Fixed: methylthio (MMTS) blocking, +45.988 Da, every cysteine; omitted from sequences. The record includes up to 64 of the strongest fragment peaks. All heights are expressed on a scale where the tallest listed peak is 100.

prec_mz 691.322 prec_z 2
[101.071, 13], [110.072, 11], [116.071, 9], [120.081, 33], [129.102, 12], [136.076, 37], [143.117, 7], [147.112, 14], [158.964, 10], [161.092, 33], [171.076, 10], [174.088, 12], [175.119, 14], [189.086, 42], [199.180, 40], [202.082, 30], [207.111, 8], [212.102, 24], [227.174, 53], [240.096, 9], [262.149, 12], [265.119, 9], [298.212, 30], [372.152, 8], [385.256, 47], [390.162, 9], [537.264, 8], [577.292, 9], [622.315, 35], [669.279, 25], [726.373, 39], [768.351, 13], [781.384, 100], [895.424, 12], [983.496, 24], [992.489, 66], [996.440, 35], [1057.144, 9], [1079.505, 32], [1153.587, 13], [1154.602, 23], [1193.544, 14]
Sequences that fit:
1. STNSPNPFNFEK [almost certain]
PTMs: none | Theoretical neutral mass: 1380.6310 Da | Bond coverage: 7 of 11 | Protein match: Protein DSF2 (DSF2, P38213) | Species: Saccharomyces cerevisiae | Residues whose order the peaks leave open: S1-T2, P7-F8, N9-E11
Matched peaks:
147.112: y1
537.264: y4
781.384: y6
895.424: y7
992.489: y8
1079.505: y9
1193.544: y10
189.086: b2
390.162: b4
129.102: y1-H2O
171.076: b2-H2O
372.152: b4-H2O
161.092: a2
120.081: F immonium

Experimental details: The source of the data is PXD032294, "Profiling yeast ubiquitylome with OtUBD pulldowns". Source species: Saccharomyces cerevisiae. Conditions of this sample: material: whole cell lysate, affinity pulldown eluate; medium: YPD; time: mid-exponential phase. The protease used was trypsin. The measurements were made on Q Exactive.